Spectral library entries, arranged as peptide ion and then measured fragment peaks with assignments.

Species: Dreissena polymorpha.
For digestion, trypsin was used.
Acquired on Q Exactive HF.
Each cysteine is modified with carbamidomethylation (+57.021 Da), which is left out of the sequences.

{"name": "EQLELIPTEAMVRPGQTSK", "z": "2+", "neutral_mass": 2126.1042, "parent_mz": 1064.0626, "mz": [163.0596,168.0655,175.1199,185.1649,186.0764,204.0865,213.1593,232.1397,240.0978,241.0822,243.1340,258.1086,284.1972,325.1871,326.1714,353.1815,354.1706,356.2172,371.1917,383.2146,399.1774,465.1957,467.2488,482.2224,483.2154,484.2767,485.2638,500.2354,568.2958,585.3273,595.3047,613.3180,614.3293,617.3298,701.3571,773.4174,815.4218,914.4825,915.4782,1030.5221,1074.5806,1115.0729,1117.5594,1126.5616,1171.6091,1273.6152,1278.7026,1286.6062,1304.6587,1383.7043,1384.6985,1401.7166,1514.8009,1627.8735,1628.8740,1757.9053], "y": [109,105,34,37,66,235,22,13,54,14,129,89,14,20,23,112,17,96,99,19,14,14,21,110,17,12,17,72,19,22,59,123,16,14,75,14,20,18,20,18,68,15,16,44,18,63,55,15,16,18,44,999,136,45,62,19], "assignment": ["","","","","","","","","b2-H2O","b2-NH3","internal LE","b2","","","","b3-H2O","b3-NH3","internal LEL","b3","","","","","b4-H2O","b4-NH3","internal QLEL","","b4","","a5","b5-H2O","b5","","y6","y13^2+","y7","","","","","y10","","","","","","","","y12","y13-H2O","y13-NH3","y13","y14","y15","y15 M+1",""]}
Estimated probability: 99%

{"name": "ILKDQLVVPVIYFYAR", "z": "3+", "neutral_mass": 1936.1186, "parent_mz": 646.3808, "mz": [136.0757,158.0924,159.0915,169.1335,175.1191,185.1646,197.1285,199.1799,201.1228,213.1595,227.1754,244.0922,272.1713,283.1427,290.1504,310.2130,311.1396,335.1711,342.2263,357.1757,363.1667,369.2495,380.1916,391.7594,392.1923,403.2119,409.2202,428.2481,445.2788,456.2428,473.2749,485.2736,498.2310,504.2595,514.7855,526.2288,538.3240,556.2787,584.3380,598.3546,627.3777,651.3276,659.3832,681.4016,683.4168,694.9017,697.4219,711.4396,719.3516,740.4645,750.3987,751.9263,782.5178,793.4847,794.4725,796.4920,810.5088,832.4344,909.5803,913.4569,931.5024,954.5953,1028.5563,1127.6212], "y": [183,43,39,477,179,45,420,53,61,41,47,88,76,48,72,121,71,40,83,138,107,44,55,51,73,57,96,85,38,97,54,70,93,101,73,65,95,205,140,76,57,387,120,40,68,40,87,250,559,51,188,265,40,36,67,49,254,643,102,86,243,77,999,82], "assignment": ["Y immonium","y1-NH3","","b3-H2O^2+","y1","internal LV-CO","internal VP","a2","","internal LV","b2","internal DQ","","internal YF-CO","","internal PVI","internal YF","","","internal DQL","","","","","y3-NH3","","y3","","","internal DQLV","internal PVIY","internal LKDQ","","","y8^2+","","","","","b5","","","","","","","","b6","y5","","","","a7","b7-NH3","","","b7","y6","b8","","y7","","y8","y9"]}
Estimated probability: 99%

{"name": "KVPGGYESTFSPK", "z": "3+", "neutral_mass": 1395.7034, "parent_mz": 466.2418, "mz": [101.0713,101.1077,102.0553,110.0715,116.0707,119.0495,120.0717,120.0809,127.0867,129.1023,130.0497,130.0863,136.0757,143.1175,147.1127,155.0814,157.0972,159.0912,161.0927,169.1333,175.1189,183.1489,185.0923,186.1235,187.1448,189.0870,191.1176,193.0970,212.1032,212.8817,212.9064,221.1288,225.0985,226.1545,228.1695,244.1655,253.0927,258.1435,287.6745,293.1134,295.1423,295.1763,331.1974,347.1710,363.0198,371.2386,375.1661,411.2694,422.2407,439.2675,460.2545,468.2901,478.2650,504.2083,574.3344,579.3129,585.3057,602.3300,648.3358,666.3441,744.3369,777.3713,795.3893,967.4529], "y": [26,35,273,201,28,38,27,476,31,870,40,67,999,69,198,90,30,34,24,31,107,35,22,69,118,65,94,67,248,85,60,60,26,99,34,636,70,27,22,24,23,268,282,306,27,27,334,89,55,113,68,93,130,131,95,88,30,71,22,281,32,82,67,24], "assignment": ["","a1","E immonium","","","","","F immonium","internal PG-CO","y1-H2O","","y1-NH3","Y immonium","","y1","internal PG","y3-H2O^2+","","internal ST-CO","","","","internal SP","","","internal ST","","","internal PGG","","","","","y2-H2O","b2","y2","","","","internal YE","","","y3","","","","internal PGGY","a5","b5-NH3","b5","y4-H2O","","y4","internal PGGYE","a6","y5","b6-NH3","b6","y6-H2O","y6","","y7-H2O","y7",""]}
Estimated probability: 99%

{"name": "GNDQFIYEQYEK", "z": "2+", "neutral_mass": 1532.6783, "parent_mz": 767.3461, "mz": [110.0716,120.0816,129.1024,130.0871,133.0434,133.0610,136.0759,138.0550,147.1129,157.1331,172.0715,175.1189,185.1649,200.1391,244.0929,258.1443,261.1591,269.0862,274.1881,276.1609,287.0987,293.1140,380.1172,439.2190,511.3234,567.2759,696.3143,859.3924,950.4651,972.4705,1038.5039,1119.5433,1162.5327], "y": [429,243,999,186,106,91,315,87,345,64,126,395,68,80,127,114,85,72,588,106,293,87,69,142,75,97,132,552,81,413,76,286,85], "assignment": ["","F immonium","y1-H2O","y1-NH3","","","Y immonium","","y1","","b2","","","","internal DQ","y2-H2O","internal FI","b3-H2O","","y2","b3","internal YE","","y3","","y4","y5","y6","","y7","","y8",""]}
Estimated probability: 99%

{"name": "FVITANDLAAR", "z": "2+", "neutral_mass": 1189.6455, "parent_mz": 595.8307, "mz": [84.0449,84.0815,86.0970,101.0712,102.0553,110.0717,115.0501,120.0810,129.1023,130.0864,131.0814,133.0435,136.0757,147.1130,157.0608,157.1334,159.0917,173.1281,175.0716,175.1190,183.1121,187.1076,187.1437,197.1280,201.1226,203.0663,215.1390,216.1358,218.0592,219.1494,230.1138,234.1450,243.1331,247.1442,259.1047,267.1487,274.1871,277.1160,279.0973,289.1616,295.1447,318.1447,346.1391,347.2289,402.2448,415.1586,424.1869,430.2762,461.1666,476.2723,530.3068,614.3228,623.3388,631.3521,659.3516,724.4431,730.3961,770.4087,771.3986,788.4182,831.4319,845.4460,944.5136,987.4529], "y": [87,232,892,78,99,253,105,999,447,70,67,124,693,167,237,70,107,95,217,390,92,84,83,67,142,216,211,71,98,817,73,321,66,462,144,71,65,144,216,128,91,70,114,131,130,155,134,219,257,91,187,67,188,672,175,68,395,195,99,87,638,148,603,97], "assignment": ["","","L/I immonium","","","","","F immonium","","","","","","","","","","","","y1","","","","","","","","","","a2","","","","b2","","","","","","","","","","","","","","y4","","","","","","","y6","","y7","","","","y8","","y9",""]}
Estimated probability: 99%

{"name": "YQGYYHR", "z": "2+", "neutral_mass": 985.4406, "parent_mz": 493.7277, "mz": [70.0659,84.0451,84.0813,86.0971,101.0717,102.0552,110.0715,116.0169,119.0490,129.1023,130.0866,133.0435,136.0758,147.0437,147.1129,164.0710,175.1193,181.0973,193.0982,214.5564,246.1270,252.1432,258.0772,274.1243,275.1020,292.1296,295.1537,312.1785,345.1612,349.1519,403.1935,403.6849,475.2426,476.2122,638.3055,678.2985,695.3254,806.3602,823.3831], "y": [66,81,214,91,54,23,209,33,24,235,54,66,999,33,55,20,223,335,18,67,101,20,26,22,29,56,58,71,22,55,35,89,80,67,35,31,404,67,67], "assignment": ["","Q-NH3 immonium","","","Q immonium","","H immonium","","","","","","Y immonium","","","","y1","","","","","","","","b2-NH3","b2","y2-NH3","y2","","b3","","y6-NH3^2+","y3","","y4","y5-NH3","y5","y6-NH3","y6"]}
Estimated probability: 99%